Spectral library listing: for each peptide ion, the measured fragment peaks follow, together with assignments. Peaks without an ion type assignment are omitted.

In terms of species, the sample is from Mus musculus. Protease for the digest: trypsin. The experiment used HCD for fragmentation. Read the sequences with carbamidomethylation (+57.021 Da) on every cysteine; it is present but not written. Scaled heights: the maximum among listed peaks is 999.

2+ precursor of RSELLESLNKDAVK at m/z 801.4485
#1 129.102 : 351 y1-H2O+
#2 130.086 : 122 y1-NH3+
#3 147.113 : 379 y1+
#4 187.071 : 54 internal-DA
#5 243.145 : 56 internal-NK
#6 244.129 : 47 internal-KD
#7 246.181 : 243 y2+
#8 315.166 : 73 internal-SLN
#9 317.218 : 415 y3+
#10 373.183 : 127 b3+
#11 414.234 : 133 y4-H2O+
#12 429.208 : 64 internal-NKDA
#13 432.245 : 302 y4+
#14 486.267 : 123 b4+
#15 560.339 : 93 y5+
#16 571.356 : 43 a5+
#17 585.827 : 83 b10++
#18 599.351 : 274 b5+
#19 634.335 : 314 b11-H2O++
#20 643.340 : 948 b11++
#21 669.853 : 69 b12-H2O++
#22 670.346 : 175 b12-NH3++
#23 674.383 : 83 y6+
#24 678.859 : 995 b12++
#25 700.399 : 56 a6+
#26 711.367 : 62 b6-NH3+
#27 714.396 : 506 y13-H2O++
#28 719.388 : 60 b13-H2O++
#29 719.881 : 101 b13-NH3++
#30 728.393 : 999 b6+
#31 792.441 : 463 precursor-H2O++
#32 792.936 : 718 precursor-NH3++
#33 797.416 : 48 b7-H2O+
#34 815.425 : 257 b7+
#35 874.499 : 104 y8+
#36 900.514 : 179 a8+
#37 928.509 : 440 b8+
#38 1003.541 : 58 y9+
#39 1014.555 : 61 a9+
#40 1042.551 : 586 b9+
#41 1170.646 : 341 b10+
#42 1229.709 : 47 y11+
#43 1268.652 : 55 b11-NH3+
#44 1285.674 : 553 b11+
#45 1356.710 : 153 b12+
#46 1427.782 : 57 y13-H2O+
#47 1445.785 : 40 y13+
#48 1455.780 : 90 b13+
Confidence in the match: firm